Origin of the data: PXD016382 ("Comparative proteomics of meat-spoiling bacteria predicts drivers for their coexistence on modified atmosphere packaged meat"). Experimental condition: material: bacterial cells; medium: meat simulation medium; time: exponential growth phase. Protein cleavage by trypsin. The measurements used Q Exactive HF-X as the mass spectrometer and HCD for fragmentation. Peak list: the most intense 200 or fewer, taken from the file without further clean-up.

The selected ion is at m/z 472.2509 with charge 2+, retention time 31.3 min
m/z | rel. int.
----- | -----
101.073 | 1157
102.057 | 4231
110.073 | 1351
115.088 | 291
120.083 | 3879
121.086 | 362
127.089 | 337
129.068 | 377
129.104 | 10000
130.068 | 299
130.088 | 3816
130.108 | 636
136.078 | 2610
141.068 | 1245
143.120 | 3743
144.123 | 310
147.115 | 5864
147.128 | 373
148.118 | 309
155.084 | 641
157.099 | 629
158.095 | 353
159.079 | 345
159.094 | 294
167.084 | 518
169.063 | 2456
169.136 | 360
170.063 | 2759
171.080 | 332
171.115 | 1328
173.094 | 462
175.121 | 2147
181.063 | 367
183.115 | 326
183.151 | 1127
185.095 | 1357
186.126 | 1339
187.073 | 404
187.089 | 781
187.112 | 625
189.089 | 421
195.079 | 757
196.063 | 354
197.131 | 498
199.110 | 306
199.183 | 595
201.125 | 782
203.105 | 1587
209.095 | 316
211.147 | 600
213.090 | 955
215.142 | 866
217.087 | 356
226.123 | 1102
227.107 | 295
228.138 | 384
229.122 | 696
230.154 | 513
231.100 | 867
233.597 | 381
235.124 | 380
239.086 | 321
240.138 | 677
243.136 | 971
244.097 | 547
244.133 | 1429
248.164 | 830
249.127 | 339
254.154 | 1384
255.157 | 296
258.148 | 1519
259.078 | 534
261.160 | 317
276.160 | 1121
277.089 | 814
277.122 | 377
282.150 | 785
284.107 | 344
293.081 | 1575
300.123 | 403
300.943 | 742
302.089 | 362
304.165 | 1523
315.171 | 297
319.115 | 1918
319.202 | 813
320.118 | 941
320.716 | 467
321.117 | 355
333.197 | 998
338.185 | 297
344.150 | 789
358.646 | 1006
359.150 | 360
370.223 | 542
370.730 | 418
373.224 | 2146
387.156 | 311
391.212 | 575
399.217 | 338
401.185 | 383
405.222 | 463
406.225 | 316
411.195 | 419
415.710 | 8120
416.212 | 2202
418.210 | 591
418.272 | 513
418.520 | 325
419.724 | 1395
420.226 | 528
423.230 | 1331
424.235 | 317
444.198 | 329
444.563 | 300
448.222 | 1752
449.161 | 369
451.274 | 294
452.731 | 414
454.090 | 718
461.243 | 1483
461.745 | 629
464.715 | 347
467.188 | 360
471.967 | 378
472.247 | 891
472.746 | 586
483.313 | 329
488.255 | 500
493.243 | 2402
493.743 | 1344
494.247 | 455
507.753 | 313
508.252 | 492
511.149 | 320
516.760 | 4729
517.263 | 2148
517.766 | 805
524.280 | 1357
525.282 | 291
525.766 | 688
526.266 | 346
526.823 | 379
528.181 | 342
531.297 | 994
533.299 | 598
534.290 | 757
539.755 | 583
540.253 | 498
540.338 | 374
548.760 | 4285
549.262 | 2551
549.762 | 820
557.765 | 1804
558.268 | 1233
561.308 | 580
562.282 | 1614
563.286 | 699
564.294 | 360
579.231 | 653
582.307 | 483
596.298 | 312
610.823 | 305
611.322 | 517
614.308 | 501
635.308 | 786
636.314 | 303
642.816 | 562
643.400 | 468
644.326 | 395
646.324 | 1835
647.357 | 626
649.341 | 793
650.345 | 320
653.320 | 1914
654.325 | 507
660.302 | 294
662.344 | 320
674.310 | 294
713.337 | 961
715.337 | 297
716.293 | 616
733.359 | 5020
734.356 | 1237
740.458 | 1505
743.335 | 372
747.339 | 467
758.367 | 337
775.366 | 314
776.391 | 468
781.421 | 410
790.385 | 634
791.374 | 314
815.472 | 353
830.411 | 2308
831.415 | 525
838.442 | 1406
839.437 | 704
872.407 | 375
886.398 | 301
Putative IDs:
#1 LPSDINER, probability 99%
Formula: C39H66N12O15 | Precursor error: +10.8 ppm | Share of listed intensity explained: 17% | Bond coverage: 7 of 7 | Protein: Uracil phosphoribosyltransferase (upp, A0A2R7ZYI6) | Position in protein: 118-125 | Protein's organism: Carnobacterium divergens | Stretches of unproven order: none
Peak labels: 415.710 y7++; 733.359 y6; 102.057 imm E; 830.411 y7; 416.212 y7++ M+1; 175.121 y1; 646.324 y5; 304.165 y2; 734.356 y6 M+1; 183.151 a2; 531.297 y4; 211.147 b2; 418.210 y3; 831.415 y7 M+1; 401.185 y3-NH3; 158.095 y1-NH3
Looks chimeric with: EGLEM[Oxidation]GKETFEK [z=3] - 147.115 y1; 187.073 b2; 276.160 y2; 423.230 y3; 524.280 y4; 653.320 y5; 781.421 y6; 838.442 y7